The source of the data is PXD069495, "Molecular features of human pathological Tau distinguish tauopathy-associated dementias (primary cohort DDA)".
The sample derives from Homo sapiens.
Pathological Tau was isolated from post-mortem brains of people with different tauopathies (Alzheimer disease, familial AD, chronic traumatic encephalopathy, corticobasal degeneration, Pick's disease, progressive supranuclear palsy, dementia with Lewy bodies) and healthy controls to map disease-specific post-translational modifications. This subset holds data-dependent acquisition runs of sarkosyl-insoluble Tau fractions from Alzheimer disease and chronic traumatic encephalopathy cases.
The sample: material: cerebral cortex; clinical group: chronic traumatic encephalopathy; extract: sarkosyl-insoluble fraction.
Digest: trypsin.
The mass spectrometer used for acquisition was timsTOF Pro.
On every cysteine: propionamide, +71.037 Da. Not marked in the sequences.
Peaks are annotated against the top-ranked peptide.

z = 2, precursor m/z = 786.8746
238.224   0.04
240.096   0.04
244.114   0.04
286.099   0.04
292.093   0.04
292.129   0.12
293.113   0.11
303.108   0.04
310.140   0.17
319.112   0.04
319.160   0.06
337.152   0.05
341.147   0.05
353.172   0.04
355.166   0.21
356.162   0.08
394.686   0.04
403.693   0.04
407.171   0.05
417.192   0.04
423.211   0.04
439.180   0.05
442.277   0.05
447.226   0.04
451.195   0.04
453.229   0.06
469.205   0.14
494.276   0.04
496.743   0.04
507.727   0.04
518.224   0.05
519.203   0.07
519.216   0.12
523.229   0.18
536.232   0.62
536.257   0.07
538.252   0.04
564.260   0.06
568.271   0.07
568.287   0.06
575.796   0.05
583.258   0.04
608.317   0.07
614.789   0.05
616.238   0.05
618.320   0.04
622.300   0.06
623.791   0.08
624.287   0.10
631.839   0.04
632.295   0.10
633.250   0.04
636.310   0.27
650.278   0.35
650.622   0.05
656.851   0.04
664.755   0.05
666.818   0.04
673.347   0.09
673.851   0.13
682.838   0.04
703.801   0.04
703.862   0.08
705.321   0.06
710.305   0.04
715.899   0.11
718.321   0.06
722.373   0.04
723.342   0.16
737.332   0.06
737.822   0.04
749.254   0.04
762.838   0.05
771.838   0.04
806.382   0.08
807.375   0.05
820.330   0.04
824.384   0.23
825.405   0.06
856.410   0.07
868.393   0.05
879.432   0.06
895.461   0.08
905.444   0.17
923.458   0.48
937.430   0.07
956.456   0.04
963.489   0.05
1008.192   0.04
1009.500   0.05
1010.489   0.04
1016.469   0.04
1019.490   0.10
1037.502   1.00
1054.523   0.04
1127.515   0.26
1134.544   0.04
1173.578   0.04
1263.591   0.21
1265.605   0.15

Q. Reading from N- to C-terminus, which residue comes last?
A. The residue is tyrosine (Y).

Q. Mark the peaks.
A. {"y(2)-H2O": 292.129, "y(2)-NH3": 293.113, "y(2)": 310.140, "int NPE": 341.147, "b(8)-H2O²⁺": 353.172, "b(9)-H2O²⁺": 403.693, "y(3)": 439.180, "b(10)-H2O²⁺": 453.229, "int NPEQ": 469.205, "y(4)-H2O": 518.224, "y(4)-NH3": 519.203, "b(6)": 523.229, "y(4)": 536.232, "a(7)": 608.317, "b(13)-NH3²⁺": 623.791, "b(13)-NH3²⁺+i": 624.287, "b(13)²⁺": 632.295, "y(5)-NH3": 633.250, "b(7)": 636.310, "y(5)": 650.278, "b(8)-H2O": 705.321, "b(8)": 723.342, "b(9)-H2O": 806.382, "b(9)": 824.384, "a(10)": 895.461, "b(10)-H2O": 905.444, "b(10)": 923.458, "y(8)": 937.430, "a(11)": 1009.500, "b(11)-H2O": 1019.490, "b(11)": 1037.502, "b(12)": 1134.544, "b(13)": 1263.591}

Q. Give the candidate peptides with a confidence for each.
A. HGAGAEISTVNPEQY
Assignment confidence: 99%

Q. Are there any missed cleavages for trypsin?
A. No missed sites.

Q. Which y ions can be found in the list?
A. y2, y3, y4, y5 and y8.

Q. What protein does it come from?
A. Phosphatidylinositol 5-phosphate 4-kinase type-2 alpha (PIP4K2A, P48426), residues 379 to 393 (not unique: other genes encoding it, 1).

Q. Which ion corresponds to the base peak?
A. m/z 1037.502 = b(11); the first 11 residues (HGAGAEISTVN), charge 1+.